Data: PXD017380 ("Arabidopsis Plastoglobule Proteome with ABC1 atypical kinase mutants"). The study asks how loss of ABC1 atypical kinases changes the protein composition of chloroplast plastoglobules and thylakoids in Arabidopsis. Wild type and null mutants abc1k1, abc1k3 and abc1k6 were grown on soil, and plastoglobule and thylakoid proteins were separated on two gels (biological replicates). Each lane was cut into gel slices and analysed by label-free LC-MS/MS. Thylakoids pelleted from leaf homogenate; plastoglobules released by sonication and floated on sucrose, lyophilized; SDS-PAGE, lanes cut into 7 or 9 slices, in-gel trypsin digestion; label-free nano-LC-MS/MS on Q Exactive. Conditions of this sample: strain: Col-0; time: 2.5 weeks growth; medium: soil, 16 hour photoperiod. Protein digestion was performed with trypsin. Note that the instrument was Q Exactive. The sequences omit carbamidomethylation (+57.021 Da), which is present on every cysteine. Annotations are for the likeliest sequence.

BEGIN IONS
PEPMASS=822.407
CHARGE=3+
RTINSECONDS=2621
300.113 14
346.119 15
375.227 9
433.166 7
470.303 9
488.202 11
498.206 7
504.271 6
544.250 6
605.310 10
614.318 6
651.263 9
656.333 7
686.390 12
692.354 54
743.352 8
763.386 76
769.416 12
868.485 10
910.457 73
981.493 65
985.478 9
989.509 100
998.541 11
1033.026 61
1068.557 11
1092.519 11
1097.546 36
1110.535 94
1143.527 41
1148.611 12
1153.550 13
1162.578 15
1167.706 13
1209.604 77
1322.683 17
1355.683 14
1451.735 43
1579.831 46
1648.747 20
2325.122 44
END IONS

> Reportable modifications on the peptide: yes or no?
No modifications to list.

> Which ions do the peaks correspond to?
375.227 = y3, 504.271 = y4, 605.310 = y5, 692.354 = y6, 763.386 = y7, 910.457 = y8, 981.493 = y9, 1110.535 = y10, 1209.604 = y11, 1322.683 = y12, 1451.735 = y13, 1579.831 = y14, 989.509 = y18++, 1033.026 = y19++, 1097.546 = y20++, 488.202 = b5, 1143.527 = b11, 1355.683 = b13, 1092.519 = y10-H2O, 1153.550 = y21-NH3++, 470.303 = int VKEI, 656.333 = int PSDVKE

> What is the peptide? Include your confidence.
AAEESPSDVKEIVEAFASTEDLK (prob. 0.99)